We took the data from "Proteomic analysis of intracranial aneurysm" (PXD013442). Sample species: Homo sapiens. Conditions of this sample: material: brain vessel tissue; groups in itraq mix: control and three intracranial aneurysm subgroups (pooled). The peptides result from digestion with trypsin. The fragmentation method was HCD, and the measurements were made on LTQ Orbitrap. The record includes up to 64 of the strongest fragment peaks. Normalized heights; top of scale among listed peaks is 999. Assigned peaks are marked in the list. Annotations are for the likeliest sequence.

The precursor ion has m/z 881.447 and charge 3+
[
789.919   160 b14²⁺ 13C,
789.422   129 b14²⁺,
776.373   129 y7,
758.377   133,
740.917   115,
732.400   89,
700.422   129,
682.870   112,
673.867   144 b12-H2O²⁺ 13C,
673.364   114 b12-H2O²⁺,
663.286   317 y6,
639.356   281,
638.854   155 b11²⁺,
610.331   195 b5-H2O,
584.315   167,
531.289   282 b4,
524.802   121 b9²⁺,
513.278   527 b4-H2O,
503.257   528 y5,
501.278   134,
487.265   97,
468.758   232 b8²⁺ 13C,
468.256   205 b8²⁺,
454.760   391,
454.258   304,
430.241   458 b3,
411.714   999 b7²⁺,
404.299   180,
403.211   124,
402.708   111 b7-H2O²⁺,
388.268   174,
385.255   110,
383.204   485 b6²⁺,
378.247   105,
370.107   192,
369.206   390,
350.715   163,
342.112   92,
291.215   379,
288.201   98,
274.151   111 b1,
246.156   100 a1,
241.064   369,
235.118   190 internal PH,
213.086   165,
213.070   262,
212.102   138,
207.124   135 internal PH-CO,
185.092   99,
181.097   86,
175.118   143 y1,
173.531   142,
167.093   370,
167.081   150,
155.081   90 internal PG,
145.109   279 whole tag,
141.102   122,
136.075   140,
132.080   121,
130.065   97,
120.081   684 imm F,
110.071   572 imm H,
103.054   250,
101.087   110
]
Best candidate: (+144.10)-EVGTPHGIILDSVDAAFIC(+57.02)PGSSR (near certain, 99%)
Mods: an iTRAQ 4-plex tag on the N-terminus and carbamidomethylation on C19
Chemical formula: C112[13C]3H184N31[15N]O37S
Calculated mass: 2641.3292 Da
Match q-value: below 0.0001
Organism: Homo sapiens
Precursor neutral mass: 2641.319 Da
Order not shown by the fragments: V2-G3, P5-H6, L10-D11, S12-D14, A15-F17, P20-S23